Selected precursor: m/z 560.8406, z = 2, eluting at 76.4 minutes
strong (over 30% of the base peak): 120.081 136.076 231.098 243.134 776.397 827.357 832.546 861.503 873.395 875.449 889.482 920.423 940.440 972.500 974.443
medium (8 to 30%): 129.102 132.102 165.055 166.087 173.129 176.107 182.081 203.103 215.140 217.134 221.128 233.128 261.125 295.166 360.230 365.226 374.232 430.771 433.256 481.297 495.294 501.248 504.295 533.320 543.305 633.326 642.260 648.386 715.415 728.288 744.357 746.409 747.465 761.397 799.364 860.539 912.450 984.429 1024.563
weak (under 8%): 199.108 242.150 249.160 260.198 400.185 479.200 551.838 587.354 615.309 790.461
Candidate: RYLSKVLEL (confidence 0.98)
Modified residues: none | Formula: C52H89N13O14 | Theoretical neutral mass: 1119.6652 Da | Precursor error: +1.3 ppm | Cleavages seen: 5 of 8 | Source protein: UPF0235 protein C15orf40 (C15orf40, Q8WUR7)
Labelled peaks: 132.102 y1, 136.076 immonium Y, 243.134 y2-H2O, 365.226 b6-H2O++, 374.232 y3, 430.771 b7++, 433.256 b3, 495.294 b8++, 551.838 precursor-H2O++, 648.386 b5, 747.465 b6, 832.546 a7, 860.539 b7

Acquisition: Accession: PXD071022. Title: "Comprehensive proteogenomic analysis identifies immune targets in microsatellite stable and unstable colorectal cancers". Biological source: Homo sapiens. The sample: material: primary tumor tissue (large intestine); clinical group: colorectal adenocarcinoma; extract: HLA class I peptides (W6/32 immunoprecipitation). Undigested sample; no protease applied. For these measurements the instrument was Orbitrap Ascend.